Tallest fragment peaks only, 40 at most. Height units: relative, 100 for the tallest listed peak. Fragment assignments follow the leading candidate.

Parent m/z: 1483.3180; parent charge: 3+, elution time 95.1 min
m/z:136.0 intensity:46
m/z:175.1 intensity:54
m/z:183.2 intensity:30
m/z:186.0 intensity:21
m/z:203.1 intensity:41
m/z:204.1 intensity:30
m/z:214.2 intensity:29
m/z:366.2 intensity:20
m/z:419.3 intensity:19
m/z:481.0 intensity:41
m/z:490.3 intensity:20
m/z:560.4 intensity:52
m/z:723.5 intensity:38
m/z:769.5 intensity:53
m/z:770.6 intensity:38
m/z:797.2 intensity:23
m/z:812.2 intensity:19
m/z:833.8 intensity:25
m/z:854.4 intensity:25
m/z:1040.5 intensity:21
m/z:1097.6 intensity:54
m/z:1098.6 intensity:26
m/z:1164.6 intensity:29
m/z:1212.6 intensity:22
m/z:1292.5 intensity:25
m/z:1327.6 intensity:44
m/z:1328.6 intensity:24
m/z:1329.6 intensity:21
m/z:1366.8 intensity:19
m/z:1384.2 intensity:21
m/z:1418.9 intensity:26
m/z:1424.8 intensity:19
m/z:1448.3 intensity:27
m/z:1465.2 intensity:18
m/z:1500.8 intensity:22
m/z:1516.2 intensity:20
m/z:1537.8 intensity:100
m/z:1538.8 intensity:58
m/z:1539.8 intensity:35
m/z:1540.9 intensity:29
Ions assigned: 136.0 = immonium Y, 175.1 = y1 or a2, 203.1 = b2, 366.2 = b3, 481.0 = b4, 560.4 = y5, 723.5 = y6, 769.5 = y13++, 833.8 = y14++, 854.4 = y7, 1040.5 = y8, 1097.6 = y9, 1098.6 = y9 isotope, 1212.6 = y10, 1327.6 = y11, 1328.6 = y11 isotope, 1516.2 = y26++, 1537.8 = y13, 1538.8 = y13 isotope
Peptide: AMYDYSAQDEDEVSFRDGDYIVNVQPIDDGWMYGTVQR
Confidence in the match: highly likely, 90%
Competing matches: none close
Modifications: none
Chemical formula: C194H279N49O68S2
Calculated mass: 4446.9321 Da
Precursor mass error: +0.0 ppm
Share of listed intensity explained: 60%
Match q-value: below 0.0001
Species: Mus musculus
Residues the ladder does not order: A1-M2, Y5-E12, V13-V24, P26-I27, G34-R38

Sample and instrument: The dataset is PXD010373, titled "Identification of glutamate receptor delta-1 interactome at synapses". The sample was sourced from Mus musculus. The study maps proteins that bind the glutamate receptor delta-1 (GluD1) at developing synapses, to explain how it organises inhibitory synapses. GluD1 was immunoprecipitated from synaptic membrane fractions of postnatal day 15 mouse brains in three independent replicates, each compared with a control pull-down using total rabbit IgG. Sample details: strain: Swiss; material: brain synaptic membrane fraction; time: postnatal day 15; extract: immunoprecipitation, on-bead tryptic digest. Protein cleavage by trypsin. Fragment spectra were generated by HCD and measured on Orbitrap Fusion Lumos. The fragment scans are low resolution (about ±0.5 m/z).